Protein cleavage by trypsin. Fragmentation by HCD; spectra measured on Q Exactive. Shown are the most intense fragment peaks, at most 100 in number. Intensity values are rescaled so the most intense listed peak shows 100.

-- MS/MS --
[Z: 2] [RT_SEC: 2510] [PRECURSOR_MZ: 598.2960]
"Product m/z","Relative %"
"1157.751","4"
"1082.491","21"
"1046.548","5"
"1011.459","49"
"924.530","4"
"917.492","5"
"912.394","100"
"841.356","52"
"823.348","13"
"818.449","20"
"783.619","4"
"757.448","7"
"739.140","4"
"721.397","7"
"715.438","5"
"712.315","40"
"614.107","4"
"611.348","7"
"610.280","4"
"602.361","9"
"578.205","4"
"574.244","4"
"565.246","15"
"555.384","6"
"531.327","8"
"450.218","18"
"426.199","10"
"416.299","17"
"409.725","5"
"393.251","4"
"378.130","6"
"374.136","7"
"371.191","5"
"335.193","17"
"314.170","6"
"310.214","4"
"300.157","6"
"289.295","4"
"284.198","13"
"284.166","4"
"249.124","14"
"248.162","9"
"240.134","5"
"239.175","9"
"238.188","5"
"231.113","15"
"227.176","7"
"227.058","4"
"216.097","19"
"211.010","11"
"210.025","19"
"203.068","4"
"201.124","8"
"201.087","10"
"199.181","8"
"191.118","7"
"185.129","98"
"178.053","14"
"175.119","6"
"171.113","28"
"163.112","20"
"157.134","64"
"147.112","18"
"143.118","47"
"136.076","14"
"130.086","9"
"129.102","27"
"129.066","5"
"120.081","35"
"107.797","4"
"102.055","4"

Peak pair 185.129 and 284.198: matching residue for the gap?
A difference of 99.069 is observed; it matches valine (V), residue mass 99.068.

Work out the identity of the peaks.
102.055 imm. E | 120.081 imm. F | 129.102 y1-H2O | 130.086 y1-NH3 | 143.118 internal AV-CO | 147.112 y1 | 157.134 a2 | 171.113 internal AV | 185.129 b2 | 201.087 internal AE | 203.068 internal DS | 248.162 y2 | 284.198 b3 | 300.157 internal VAE | 335.193 y3 | 371.191 internal AVAE | 378.130 internal FDD | 450.218 y4 | 565.246 y5 | 712.315 y6 | 823.348 y7-H2O | 841.356 y7 | 912.394 y8 | 1011.459 y9 | 1082.491 y10

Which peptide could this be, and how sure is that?
LAVAEFDDSTK
Match confidence: almost certain
Close rivals: n/a

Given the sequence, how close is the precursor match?
+0.5 ppm, based on a calculated m/z of 598.2957.

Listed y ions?
y1, y2, y3, y4, y5, y6, y7, y8, y9 and y10.